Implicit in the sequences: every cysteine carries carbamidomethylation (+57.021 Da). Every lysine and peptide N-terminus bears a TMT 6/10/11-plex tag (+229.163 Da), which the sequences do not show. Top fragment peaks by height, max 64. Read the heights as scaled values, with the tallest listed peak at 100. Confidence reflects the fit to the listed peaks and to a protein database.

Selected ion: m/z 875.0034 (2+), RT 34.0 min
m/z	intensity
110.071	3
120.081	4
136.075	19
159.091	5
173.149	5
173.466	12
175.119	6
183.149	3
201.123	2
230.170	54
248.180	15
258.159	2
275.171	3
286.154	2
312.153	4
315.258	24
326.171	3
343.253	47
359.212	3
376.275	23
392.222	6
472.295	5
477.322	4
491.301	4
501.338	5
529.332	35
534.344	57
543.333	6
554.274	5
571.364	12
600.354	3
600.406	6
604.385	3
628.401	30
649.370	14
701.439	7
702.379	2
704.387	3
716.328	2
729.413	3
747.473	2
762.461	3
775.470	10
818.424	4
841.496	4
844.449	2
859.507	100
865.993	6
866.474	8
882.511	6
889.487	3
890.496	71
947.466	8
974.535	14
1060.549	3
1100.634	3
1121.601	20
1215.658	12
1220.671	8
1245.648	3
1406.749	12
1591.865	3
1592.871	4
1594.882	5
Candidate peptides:
- IWVFDPIDGTK (near certain, 99%)
Formula: C78[13C]8H131N15[15N]2O21 | Bonds covered: 10 of 10 | Protein: Uncharacterized protein (CTHT_0007660, G0RYR8) | Precursor neutral mass: 1747.992 Da | Order not fixed by the main ion series: none
Identified fragments: 376.275 -> y1+, 477.322 -> y2+, 534.344 -> y3+, 649.370 -> y4+, 762.461 -> y5+, 859.507 -> y6+, 974.535 -> y7+, 1121.601 -> y8+, 1220.671 -> y9+, 1406.749 -> y10+, 343.253 -> b1+, 529.332 -> b2+, 628.401 -> b3+, 775.470 -> b4+, 890.496 -> b5+, 1100.634 -> b7+, 1215.658 -> b8+, 841.496 -> y6-H2O+, 315.258 -> a1+, 501.338 -> a2+, 600.406 -> a3+, 747.473 -> a4+, 865.993 -> precursor-H2O++, 258.159 -> int(WV-CO), 286.154 -> int(WV), 326.171 -> int(DPI), 120.081 -> imm. F, 159.091 -> imm. W, 230.170 -> intact tag

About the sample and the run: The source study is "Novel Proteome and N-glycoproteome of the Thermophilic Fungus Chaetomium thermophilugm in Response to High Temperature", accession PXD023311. Organism(s): Thermochaetoides thermophila. Recorded for this sample: strain: CGMCC 3.17990; material: mycelium; medium: CCM medium; time: 3 days growth; temperature: 30, 50 and 55 °C mixed in one TMT set; fraction: 11. Enzymatic digestion was performed using trypsin. MS2 spectra: HCD, acquired on Q Exactive Plus.